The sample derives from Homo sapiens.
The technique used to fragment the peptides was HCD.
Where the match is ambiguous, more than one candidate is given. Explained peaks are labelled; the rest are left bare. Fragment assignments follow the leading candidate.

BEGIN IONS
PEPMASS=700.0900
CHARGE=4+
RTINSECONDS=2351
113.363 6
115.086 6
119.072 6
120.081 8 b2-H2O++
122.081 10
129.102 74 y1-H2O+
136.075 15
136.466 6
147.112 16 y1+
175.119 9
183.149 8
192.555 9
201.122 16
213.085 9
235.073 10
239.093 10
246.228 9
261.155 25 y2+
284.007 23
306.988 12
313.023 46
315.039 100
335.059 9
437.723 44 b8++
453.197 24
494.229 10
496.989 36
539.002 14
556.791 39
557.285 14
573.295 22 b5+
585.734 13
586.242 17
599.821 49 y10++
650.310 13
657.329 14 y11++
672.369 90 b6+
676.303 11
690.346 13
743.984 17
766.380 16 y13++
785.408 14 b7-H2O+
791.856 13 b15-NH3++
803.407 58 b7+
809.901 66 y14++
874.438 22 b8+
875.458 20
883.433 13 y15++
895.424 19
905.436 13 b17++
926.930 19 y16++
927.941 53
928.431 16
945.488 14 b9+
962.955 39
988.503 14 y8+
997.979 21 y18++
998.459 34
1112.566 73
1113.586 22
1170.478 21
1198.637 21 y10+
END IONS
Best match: KQSTQVMAASM[Oxidation]SAFDPLKNQDEINK (99%)
PTMs: oxidation on M11
Formula: C117H193N33O42S2
Calculated mass: 2796.3422 Da
Precursor mass error: -4.0 ppm
Intensity explained: 44%
Cleavages seen: 13 of 24
From protein: Protein TFG (TFG, Q92734)
Position in protein: 155-179
Taxon: Homo sapiens
Observed mass: 2796.331 Da